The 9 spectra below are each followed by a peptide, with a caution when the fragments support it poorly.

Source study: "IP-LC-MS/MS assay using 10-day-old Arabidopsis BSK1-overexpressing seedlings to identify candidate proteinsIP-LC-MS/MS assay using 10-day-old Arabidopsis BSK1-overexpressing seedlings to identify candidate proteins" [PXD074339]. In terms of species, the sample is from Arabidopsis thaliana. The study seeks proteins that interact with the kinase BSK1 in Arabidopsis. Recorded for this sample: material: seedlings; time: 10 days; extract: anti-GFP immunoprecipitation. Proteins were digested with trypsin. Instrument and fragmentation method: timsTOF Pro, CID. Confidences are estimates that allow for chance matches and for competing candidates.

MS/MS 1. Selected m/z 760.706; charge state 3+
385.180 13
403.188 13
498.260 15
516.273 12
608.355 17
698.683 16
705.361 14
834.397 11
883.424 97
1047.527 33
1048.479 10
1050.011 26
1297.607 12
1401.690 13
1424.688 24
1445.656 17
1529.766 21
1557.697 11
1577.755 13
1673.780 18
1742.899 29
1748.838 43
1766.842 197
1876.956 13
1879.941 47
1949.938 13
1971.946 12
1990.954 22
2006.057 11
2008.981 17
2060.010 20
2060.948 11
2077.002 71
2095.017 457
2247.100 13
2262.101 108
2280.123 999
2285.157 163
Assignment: SVSELPIMHQDWLNGKEFK, carrying a sodium ion in place of a proton (+21.982 Da) at an undetermined site [40%]
Precursor neutral mass: 2279.096 Da
Labelled peaks:
608.355 y5
834.397 y13++
1047.527 y17++
698.683 y17+++
403.188 b4
516.273 b5 +L
1445.656 b12
705.361 y6-NH3
2077.002 y17-NH3
385.180 b4-H2O
498.260 b5-H2O

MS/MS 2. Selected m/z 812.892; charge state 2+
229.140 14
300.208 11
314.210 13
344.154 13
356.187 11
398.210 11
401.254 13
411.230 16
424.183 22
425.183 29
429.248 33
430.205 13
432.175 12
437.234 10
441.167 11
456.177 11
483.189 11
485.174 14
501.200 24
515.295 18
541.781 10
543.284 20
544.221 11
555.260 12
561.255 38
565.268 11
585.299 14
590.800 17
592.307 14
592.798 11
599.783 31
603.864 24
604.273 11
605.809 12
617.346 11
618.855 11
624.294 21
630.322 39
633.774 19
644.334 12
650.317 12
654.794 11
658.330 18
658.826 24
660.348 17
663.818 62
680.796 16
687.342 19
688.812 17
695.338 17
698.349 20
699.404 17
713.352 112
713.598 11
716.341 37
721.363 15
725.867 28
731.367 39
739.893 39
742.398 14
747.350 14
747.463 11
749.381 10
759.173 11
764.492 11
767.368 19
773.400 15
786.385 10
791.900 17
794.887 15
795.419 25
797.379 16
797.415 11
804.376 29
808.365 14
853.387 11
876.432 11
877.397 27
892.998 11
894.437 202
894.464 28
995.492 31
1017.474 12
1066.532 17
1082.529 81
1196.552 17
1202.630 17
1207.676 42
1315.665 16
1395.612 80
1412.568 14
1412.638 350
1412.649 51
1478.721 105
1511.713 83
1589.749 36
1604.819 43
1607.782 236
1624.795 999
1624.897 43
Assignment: IVSENSTPVHHNYQ [50%] or LVSENSTPVHHNYQ [50%]
The I/L forms fit the peaks equally well.
Precursor neutral mass: 1623.769 Da
Labelled peaks for the leading candidate:
424.183 y3 +NYQ
561.255 y4 +H
797.379 y6 +VH
894.437 y7 +P
995.492 y8 +T
1082.529 y9 +S
1196.552 y10 +N
1412.638 y12 +SE
1511.713 y13 +V
429.248 b4
543.284 b5 +N
630.322 b6 +S
731.367 b7 +T
1315.665 b12
658.330 b12++
1478.721 b13 +Y
544.221 y4-NH3
877.397 y7-NH3
654.794 y11-NH3++
1395.612 y12-NH3
747.350 y13-H2O++
411.230 b4-H2O
713.352 b7-H2O
592.307 b11-H2O++
592.798 b11-NH3++
804.376 precursor-NH3++
1624.795 precursor
432.175 internal ENST
585.299 internal PVHHN
658.826 b12++ iso1

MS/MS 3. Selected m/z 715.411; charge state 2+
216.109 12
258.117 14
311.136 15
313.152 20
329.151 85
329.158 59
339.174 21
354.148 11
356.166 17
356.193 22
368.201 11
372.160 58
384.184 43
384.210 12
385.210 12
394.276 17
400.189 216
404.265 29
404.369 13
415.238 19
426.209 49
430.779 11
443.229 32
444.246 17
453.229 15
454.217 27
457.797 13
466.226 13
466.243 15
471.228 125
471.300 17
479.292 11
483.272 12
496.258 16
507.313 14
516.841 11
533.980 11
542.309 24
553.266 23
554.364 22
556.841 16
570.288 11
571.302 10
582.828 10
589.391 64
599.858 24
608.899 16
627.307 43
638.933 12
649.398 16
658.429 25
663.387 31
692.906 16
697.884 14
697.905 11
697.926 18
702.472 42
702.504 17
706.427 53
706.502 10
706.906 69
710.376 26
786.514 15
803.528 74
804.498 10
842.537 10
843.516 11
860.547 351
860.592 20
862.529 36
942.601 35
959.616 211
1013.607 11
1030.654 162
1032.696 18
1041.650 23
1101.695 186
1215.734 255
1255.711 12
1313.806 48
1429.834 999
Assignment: DVNAAVGTIK[Carbamidomethyl]TKR [65%] or DVNAAVGTIKTK[Carbamidomethyl]R [5%]
The site of the modification is ambiguous.
Precursor neutral mass: 1428.807 Da
Labelled peaks for the leading candidate:
404.265 y3 +TKR
589.391 y4 +K[Carbamidomethyl]
702.472 y5 +I
803.528 y6 +T
860.547 y7 +G
430.779 y7++
959.616 y8 +V
1030.654 y9 +A
1101.695 y10 +A
1215.734 y11 +N
329.151 b3 +DVN
400.189 b4 +A
471.228 b5 +A
1255.711 b12
842.537 y7-H2O
843.516 y7-NH3
471.300 y8-H2O++
507.313 y9-NH3++
599.858 y11-NH3++
649.398 y12-NH3++
311.136 b3-H2O
553.266 b6-NH3
443.229 a5
706.906 precursor-NH3++
1429.834 precursor

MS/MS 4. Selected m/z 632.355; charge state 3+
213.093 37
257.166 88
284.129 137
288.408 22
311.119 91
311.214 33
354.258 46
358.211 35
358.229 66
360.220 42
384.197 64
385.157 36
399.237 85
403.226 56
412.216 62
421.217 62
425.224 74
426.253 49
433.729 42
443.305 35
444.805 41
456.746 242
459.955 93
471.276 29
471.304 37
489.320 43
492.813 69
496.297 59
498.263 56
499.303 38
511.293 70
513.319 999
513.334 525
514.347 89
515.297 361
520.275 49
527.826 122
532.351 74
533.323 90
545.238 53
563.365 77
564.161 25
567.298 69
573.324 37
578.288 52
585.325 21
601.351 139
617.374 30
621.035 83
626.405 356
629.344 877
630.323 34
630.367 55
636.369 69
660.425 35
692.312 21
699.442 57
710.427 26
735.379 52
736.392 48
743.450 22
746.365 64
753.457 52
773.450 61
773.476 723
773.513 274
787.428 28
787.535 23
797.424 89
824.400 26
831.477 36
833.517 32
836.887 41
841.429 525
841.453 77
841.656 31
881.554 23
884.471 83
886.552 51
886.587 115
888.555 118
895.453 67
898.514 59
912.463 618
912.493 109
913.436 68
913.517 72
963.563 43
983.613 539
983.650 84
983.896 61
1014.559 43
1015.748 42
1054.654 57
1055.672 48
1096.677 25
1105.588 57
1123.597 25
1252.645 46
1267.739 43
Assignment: [Carbamidomethyl]-RSTLNPDAPLFIPAAVR [70%]
Precursor neutral mass: 1894.043 Da
Labelled peaks:
513.319 y5
257.166 y5++
626.405 y6 +I
773.476 y7 +F
886.552 y8 +L
983.613 y9 +P
1054.654 y10 +A
527.826 y10++
515.297 b4
629.344 b5 +N
841.429 b7 +PD
421.217 b7++
912.463 b8 +A
399.237 y4-NH3
496.297 y5-NH3
384.197 b3-H2O
824.400 b7-NH3
412.216 b7-H2O++
1105.588 b10-NH3
1252.645 b11-NH3
601.351 a5
884.471 a8
284.129 internal PDA
471.304 internal PLFI

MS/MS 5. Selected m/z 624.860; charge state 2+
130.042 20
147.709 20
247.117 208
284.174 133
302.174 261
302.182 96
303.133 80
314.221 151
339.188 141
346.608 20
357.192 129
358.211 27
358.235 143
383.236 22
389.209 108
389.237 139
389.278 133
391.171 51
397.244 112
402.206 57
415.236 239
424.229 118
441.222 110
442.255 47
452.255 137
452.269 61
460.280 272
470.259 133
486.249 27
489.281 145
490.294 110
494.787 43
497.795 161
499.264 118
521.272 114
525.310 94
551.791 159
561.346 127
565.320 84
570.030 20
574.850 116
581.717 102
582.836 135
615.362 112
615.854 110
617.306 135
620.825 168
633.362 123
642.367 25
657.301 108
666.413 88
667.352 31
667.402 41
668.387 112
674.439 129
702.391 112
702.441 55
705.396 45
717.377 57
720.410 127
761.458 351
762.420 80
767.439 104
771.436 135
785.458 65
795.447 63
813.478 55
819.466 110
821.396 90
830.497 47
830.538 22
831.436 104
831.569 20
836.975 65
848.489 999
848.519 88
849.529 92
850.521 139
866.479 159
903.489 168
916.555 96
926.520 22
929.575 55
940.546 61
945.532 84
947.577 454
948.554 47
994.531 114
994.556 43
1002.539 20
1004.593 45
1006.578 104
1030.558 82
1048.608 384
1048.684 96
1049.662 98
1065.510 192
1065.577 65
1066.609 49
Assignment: TVTVSSLTAGK[Carbamidomethyl]K [50%]
Precursor neutral mass: 1247.705 Da
Labelled peaks:
561.346 y5
761.458 y7 +SL
848.489 y8 +S
1048.608 y10 +TV
302.174 b3 +TVT
314.221 y2-H2O
383.236 b4-H2O
771.436 b8-H2O
389.209 internal SSLT
415.236 internal TAGK[Carbamidomethyl]

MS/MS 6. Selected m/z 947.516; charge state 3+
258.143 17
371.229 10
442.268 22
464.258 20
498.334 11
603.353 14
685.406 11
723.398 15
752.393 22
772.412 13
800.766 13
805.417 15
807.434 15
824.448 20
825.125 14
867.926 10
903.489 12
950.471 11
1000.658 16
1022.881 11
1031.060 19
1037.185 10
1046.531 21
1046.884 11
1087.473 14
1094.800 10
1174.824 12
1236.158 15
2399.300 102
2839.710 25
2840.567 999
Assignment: SGLLAPIEAEPELEVPKELISQSQLK with a sodium ion in place of a proton (+21.982 Da) (unlocalised) [40%]
Precursor neutral mass: 2839.526 Da
Labelled peaks:
603.353 y5
685.406 y12++
2399.300 y21
258.143 b3 +SGL
371.229 b4 +L
442.268 b5 +A

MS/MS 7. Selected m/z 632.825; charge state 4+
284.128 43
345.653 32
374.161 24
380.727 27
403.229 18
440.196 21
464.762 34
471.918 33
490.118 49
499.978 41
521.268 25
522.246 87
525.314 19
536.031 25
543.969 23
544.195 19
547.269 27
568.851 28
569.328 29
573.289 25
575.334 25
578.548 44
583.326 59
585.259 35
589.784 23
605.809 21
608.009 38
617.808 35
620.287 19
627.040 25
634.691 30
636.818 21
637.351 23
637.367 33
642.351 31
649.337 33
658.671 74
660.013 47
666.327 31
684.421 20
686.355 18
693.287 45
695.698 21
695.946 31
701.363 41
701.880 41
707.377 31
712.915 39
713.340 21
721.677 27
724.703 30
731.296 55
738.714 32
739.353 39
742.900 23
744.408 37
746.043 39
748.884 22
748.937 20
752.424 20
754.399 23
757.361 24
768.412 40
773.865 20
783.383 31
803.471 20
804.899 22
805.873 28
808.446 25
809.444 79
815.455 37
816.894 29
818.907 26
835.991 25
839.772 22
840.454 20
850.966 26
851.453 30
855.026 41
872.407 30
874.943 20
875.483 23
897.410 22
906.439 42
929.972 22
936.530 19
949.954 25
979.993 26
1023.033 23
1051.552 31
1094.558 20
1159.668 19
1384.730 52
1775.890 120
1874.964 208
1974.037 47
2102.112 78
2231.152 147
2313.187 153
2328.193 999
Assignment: SIPEGAVVC[Carbamidomethyl]NVEH[Carbamidomethyl]HVGDRGVLAR [15%] or SIPEGAVVC[Carbamidomethyl]NVEHH[Carbamidomethyl]VGDRGVLAR [15%] or SIPEGAVVC[Carbamidomethyl]NVEHHVGD[Carbamidomethyl]RGVLAR [5%]
The site of the modification is ambiguous.
Precursor neutral mass: 2527.271 Da
Labelled peaks for the leading candidate:
637.351 y11++
701.880 y12++ +E
808.446 y14++ +NV
1775.890 y15 +C[Carbamidomethyl]
1874.964 y16 +V
1974.037 y17 +V
658.671 y17+++
1023.033 y18++ +A
2102.112 y19 +G
1051.552 y19++
701.363 y19+++
2231.152 y20 +E
2328.193 y21 +P
1384.730 y12-H2O
742.900 y13-NH3++
284.128 internal PEG

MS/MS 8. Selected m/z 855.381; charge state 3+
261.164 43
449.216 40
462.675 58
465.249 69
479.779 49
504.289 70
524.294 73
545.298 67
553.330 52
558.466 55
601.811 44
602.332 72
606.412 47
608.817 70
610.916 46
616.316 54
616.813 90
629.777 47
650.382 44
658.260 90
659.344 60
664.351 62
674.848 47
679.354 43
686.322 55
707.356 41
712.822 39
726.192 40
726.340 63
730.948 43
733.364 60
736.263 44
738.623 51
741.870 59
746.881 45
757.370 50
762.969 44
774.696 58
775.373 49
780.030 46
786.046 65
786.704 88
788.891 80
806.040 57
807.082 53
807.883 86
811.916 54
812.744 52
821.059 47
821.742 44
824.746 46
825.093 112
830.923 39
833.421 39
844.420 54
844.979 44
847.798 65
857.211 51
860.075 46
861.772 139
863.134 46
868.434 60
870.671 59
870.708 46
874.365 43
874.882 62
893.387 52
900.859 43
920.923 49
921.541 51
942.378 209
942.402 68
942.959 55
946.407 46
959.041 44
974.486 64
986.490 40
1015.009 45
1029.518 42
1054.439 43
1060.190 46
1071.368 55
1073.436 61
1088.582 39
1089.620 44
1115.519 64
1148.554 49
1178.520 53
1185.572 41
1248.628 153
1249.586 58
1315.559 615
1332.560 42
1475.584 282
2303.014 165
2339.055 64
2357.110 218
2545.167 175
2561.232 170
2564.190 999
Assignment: FLADRLVEGSC[Carbamidomethyl]PFEGC[Carbamidomethyl]NYDSAR picked at isotope +1 [60%]
Precursor neutral mass: 2563.121 Da (M+1 peak)
Labelled peaks:
942.378 y8
1315.559 y11 +PFE
1475.584 y12 +C[Carbamidomethyl]
2303.014 y20
806.040 y21+++ +L
261.164 b2 +FL
1088.582 b10
1248.628 b11 +C[Carbamidomethyl]
746.881 b13++ +PF

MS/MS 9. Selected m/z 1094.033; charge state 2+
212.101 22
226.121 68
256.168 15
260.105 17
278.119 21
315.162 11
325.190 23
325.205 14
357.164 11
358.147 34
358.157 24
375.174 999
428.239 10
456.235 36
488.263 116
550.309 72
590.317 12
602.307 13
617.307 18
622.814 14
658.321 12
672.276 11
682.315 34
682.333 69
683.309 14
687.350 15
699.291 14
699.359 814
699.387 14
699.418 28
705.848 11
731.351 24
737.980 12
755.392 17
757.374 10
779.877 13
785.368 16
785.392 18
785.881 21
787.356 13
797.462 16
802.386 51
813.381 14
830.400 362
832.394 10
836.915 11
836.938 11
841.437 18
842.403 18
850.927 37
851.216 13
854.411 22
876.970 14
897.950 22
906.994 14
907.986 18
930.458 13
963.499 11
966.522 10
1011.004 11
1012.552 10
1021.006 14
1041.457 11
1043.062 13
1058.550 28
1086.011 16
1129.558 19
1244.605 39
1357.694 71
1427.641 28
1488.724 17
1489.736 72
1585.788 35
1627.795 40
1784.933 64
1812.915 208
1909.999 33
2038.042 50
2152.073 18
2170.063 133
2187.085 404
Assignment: IAATMENAQKGEIMPNIPQM [99%]
Intensity explained: 80%
Cleavages seen: 14 of 19
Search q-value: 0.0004
Precursor neutral mass: 2186.051 Da
Stretches of unproven order: I1-A3, T4-M5, G11-E12, N16-I17
Labelled peaks:
278.119 y2 +QM
375.174 y3 +P
602.307 y5 +NI
699.359 y6 +P
830.400 y7 +M
1129.558 y10 +GEI
785.881 y14++
256.168 b3 +IAA
488.263 b5 +TM
617.307 b6 +E
731.351 b7 +N
802.386 b8 +A
930.458 b9 +Q
1058.550 b10 +K
1244.605 b12 +GE
622.814 b12++
1357.694 b13 +I
1488.724 b14 +M
1585.788 b15 +P
1812.915 b17 +NI
1909.999 b18 +P
2038.042 b19 +Q
357.164 y3-H2O
358.147 y3-NH3
682.315 y6-NH3
813.381 y7-NH3
785.368 b8-NH3
897.950 b17-H2O++
1011.004 b19-NH3++
1784.933 a17
2187.085 precursor
226.121 internal PQ
325.190 internal PNI
456.235 internal IMPN
550.309 internal PNIPQ